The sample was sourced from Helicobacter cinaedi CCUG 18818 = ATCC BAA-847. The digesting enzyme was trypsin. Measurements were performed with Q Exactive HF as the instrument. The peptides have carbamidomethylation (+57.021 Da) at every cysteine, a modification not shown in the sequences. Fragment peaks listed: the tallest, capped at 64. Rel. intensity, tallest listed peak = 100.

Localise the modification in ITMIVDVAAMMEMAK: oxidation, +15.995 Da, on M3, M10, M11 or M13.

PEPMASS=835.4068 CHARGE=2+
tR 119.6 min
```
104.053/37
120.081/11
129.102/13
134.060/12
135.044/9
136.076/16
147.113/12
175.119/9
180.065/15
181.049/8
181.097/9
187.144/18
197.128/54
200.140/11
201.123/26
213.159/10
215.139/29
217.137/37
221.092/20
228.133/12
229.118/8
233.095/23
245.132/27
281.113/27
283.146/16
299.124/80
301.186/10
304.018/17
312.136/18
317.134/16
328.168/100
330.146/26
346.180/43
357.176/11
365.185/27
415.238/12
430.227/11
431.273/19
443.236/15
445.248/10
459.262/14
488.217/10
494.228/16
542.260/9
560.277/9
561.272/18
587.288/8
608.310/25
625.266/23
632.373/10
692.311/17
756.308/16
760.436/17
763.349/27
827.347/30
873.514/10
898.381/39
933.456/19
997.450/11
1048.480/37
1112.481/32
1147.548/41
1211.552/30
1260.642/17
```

Position of the modification: M13. Written out: ITMIVDVAAMMEM[Oxidation]AK. The observation of y3 at 365.185 and y4 at 494.228 is consistent with M13 and inconsistent with M11. On the basis of y3 at 365.185, y4 at 494.228 and y5 at 625.266, the site that fits is M13, not M10. The signal assigned to b3 at 346.180, y8 at 898.381 and y10 at 1112.481 is compatible with M13 and not with M3.

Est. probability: 0.99
Ions assigned: imm. M 104.053, y1-H2O 129.102, y1 147.113, a2 187.144, b2-H2O 197.128, y2-H2O 200.140, y2-NH3 201.123, int. IV 213.159, b2 215.139, int. MI-CO 217.137, int. TM 233.095, int. MI 245.132, y3-CH4SO 301.186, b3-H2O 328.168, b3 346.180, int. DVAA 357.176, y3 365.185, y4-CH4SO 430.227, int. TMIV 445.248, b4 459.262, y4 494.228, y5-CH4SO 561.272, y5 625.266, y6-CH4SO 692.311, y6 756.308, y7-CH4SO 763.349, y7 827.347, y8 898.381, y9-CH4SO 933.456, y9 997.450, y10-CH4SO 1048.480, y10 1112.481, y11-CH4SO 1147.548, y11 1211.552